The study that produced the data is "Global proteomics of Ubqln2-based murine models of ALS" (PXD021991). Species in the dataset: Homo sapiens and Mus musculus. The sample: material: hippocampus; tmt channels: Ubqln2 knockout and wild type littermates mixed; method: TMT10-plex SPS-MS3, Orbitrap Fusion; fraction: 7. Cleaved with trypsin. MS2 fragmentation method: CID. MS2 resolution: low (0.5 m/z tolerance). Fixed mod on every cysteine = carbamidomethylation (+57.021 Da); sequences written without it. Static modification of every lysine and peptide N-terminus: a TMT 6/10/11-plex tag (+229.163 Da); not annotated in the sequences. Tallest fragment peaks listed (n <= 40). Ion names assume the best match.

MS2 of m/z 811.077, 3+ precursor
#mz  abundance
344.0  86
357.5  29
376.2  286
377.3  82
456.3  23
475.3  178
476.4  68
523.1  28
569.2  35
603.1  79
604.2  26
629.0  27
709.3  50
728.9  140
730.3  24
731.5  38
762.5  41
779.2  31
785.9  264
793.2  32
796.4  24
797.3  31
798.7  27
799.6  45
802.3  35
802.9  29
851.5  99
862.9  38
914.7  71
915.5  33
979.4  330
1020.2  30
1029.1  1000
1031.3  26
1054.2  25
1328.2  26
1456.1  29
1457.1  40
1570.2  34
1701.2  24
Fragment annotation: 344.0 is b(1) | 376.2 is y(1) | 377.3 is y(1) M+1 | 475.3 is y(2) | 476.4 is y(2) M+1 | 629.0 is b(11) 2+ | 728.9 is b(13) 2+ | 731.5 is y(4) | 979.4 is b(17) 2+
Sequence: NPGVGN[Deamidated]GDDEAAELMQQVK (70%); another sequence or form (30%)
Precursor neutral mass: 2430.209 Da